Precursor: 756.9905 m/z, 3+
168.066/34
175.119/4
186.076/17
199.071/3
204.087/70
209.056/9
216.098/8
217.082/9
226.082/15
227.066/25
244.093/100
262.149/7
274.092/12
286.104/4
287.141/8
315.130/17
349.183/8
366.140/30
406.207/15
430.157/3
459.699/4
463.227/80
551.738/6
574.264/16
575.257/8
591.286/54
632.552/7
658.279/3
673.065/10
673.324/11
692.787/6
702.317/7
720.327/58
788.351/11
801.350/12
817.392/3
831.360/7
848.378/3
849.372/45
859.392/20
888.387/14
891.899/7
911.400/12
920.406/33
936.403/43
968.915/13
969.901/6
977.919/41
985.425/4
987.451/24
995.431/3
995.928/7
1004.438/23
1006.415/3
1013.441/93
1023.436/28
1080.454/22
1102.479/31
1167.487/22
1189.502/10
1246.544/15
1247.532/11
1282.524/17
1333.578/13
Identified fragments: y1 = 175.119 | y2 = 262.149 | y3 = 349.183 | y4 = 406.207 | y5 = 463.227 | y6 = 591.286 | y7 = 720.327 | y8 = 849.372 | y9 = 936.403 | y10 = 1023.436 | y11 = 1080.454 | y12 = 1167.487 | y13 = 1282.524 | y17²⁺ = 848.378 | y18²⁺ = 891.899 | y19²⁺ = 920.406 | y20²⁺ = 977.919 | y21²⁺ = 1013.441 | b2 = 244.093 | b3 = 315.130 | b4 = 430.157 | b8 = 801.350 | b9 = 888.387 | b10 = 987.451 | b11 = 1102.479 | b11²⁺ = 551.738 | b12 = 1189.502 | b13 = 1246.544 | b14 = 1333.578 | y6-NH3 = 574.264 | y6-H2O²⁺ = 287.141 | y7-H2O = 702.317 | y8-H2O = 831.360 | y9-H2O²⁺ = 459.699 | y10-NH3 = 1006.415 | y19-H2O²⁺ = 911.400 | y20-H2O²⁺ = 968.915 | y21-H2O²⁺ = 1004.438 | b2-H2O = 226.082 | b2-NH3 = 227.066 | b14-H2O²⁺ = 658.279 | a2 = 216.098 | int(SE-H2O) = 199.071 | int(SE) = 217.082
Possible peptides: {"DQADGSRASVDSGSSEEQGGSSR": "99%"}
PTMs: none | Formula: C84H137N31O43 | Theoretical neutral mass: 2267.9487 Da | Matched intensity: 78% | Bond coverage: 20 of 22 | Protein: Polymeric immunoglobulin receptor (PIGR, P01833) | Location: 616-638 | Taxon: Homo sapiens | Residues whose order the peaks leave open: D1-Q2, R7-A8

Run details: The sample derives from Homo sapiens. The study asks whether peptides from dietary cow's milk proteins pass into human breast milk. Breast milk from mothers drinking a cup of bovine milk daily was compared, in blinded assays, with milk from mothers on a strict dairy-free diet, using LC-MS/MS peptide identification alongside Western blot and ELISA. Conditions of this sample: material: breast milk. Proteolytic enzyme: trypsin. Fragmentation by HCD.